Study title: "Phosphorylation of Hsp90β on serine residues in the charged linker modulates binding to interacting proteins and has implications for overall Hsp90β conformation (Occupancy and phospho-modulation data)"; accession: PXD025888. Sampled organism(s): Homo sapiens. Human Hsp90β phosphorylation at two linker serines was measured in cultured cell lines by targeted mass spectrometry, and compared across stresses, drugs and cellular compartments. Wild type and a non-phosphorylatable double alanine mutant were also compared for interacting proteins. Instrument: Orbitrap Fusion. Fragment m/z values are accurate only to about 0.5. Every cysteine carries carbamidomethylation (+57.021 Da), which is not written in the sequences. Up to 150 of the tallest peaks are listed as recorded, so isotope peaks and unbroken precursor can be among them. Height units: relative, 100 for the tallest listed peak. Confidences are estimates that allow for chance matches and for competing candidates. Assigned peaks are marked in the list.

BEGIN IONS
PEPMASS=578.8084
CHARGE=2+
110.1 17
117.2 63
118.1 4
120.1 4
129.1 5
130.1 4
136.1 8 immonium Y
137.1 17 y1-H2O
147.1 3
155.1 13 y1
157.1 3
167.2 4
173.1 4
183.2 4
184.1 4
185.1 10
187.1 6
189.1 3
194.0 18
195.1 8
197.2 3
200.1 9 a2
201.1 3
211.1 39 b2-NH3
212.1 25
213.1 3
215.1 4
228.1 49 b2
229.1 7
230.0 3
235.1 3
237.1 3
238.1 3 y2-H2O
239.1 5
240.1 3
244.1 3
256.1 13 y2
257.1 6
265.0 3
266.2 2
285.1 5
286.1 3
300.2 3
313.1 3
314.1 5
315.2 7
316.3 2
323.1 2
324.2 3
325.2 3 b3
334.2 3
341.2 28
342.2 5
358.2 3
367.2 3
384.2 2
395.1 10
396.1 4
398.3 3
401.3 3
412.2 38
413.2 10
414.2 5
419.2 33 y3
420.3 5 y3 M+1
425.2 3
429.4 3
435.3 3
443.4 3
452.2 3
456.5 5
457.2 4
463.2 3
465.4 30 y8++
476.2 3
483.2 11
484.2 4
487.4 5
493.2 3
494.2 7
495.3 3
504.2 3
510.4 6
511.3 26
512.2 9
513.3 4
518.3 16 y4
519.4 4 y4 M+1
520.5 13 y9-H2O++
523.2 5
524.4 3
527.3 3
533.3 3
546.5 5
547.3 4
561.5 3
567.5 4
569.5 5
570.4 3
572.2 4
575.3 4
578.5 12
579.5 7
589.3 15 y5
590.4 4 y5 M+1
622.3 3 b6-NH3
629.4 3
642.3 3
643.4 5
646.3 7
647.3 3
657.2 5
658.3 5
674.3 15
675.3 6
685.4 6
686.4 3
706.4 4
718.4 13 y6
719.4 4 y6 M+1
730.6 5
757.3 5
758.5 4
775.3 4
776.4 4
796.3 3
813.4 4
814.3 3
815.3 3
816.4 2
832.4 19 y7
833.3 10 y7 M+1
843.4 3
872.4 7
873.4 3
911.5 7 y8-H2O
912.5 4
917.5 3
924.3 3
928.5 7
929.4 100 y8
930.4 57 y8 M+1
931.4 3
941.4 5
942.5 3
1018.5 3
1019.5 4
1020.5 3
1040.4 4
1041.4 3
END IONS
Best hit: VQPNEAVYTK[+8.0142]
Conf.: secure, 99%
PTMs: a heavy SILAC label on K10; Calculated monoisotopic mass: 1155.6015 Da; Precursor mass error: +0.6 ppm; Share of listed intensity explained: 40%; Backbone bonds with an ion: 8 of 9; Organism: Homo sapiens; Measured neutral mass: 1155.602 Da; Residues the ladder does not order: V1-Q2